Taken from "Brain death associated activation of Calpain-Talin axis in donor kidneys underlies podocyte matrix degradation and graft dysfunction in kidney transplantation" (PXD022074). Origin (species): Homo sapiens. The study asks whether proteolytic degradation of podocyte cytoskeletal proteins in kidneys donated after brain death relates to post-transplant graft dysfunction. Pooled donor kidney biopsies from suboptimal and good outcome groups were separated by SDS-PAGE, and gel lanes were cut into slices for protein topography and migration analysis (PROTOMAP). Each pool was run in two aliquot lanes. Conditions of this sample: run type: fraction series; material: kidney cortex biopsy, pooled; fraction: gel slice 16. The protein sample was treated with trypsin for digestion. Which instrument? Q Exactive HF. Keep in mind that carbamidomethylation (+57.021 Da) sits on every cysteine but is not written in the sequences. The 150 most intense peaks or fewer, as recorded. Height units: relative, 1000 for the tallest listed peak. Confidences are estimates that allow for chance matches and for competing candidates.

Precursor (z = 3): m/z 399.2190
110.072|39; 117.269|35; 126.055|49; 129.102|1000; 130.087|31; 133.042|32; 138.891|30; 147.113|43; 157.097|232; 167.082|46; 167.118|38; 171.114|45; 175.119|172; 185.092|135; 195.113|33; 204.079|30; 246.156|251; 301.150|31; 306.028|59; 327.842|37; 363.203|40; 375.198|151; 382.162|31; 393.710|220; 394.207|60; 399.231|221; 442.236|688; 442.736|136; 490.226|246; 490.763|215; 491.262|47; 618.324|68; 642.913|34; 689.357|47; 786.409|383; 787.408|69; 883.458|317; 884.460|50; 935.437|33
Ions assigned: 157.097 b3 2+, 167.082 SP-H2O internal, 167.118 PP-CO internal, 175.119 y1, 185.092 SP internal, 195.113 PP internal, 246.156 y2, 301.150 y5-NH3 2+, 363.203 PPPA internal, 375.198 y3, 393.710 y7 2+, 442.236 y8 2+, 442.736 y8 2+ isotope, 490.226 y4, 490.763 y9 2+, 491.262 y9 2+ isotope, 618.324 y5, 689.357 y6, 786.409 y7, 787.408 y7 isotope, 883.458 y8, 884.460 y8 isotope
Rank 1: KSPPPAKDEAR (prob. 0.99)
Mods: none; Precursor mass error: -0.4 ppm; Source protein: NAD-dependent protein deacetylase sirtuin-2 (SIRT2, Q8IXJ6); Location: 371-381; Protein's organism: Homo sapiens; Order not shown by the fragments: K1-S2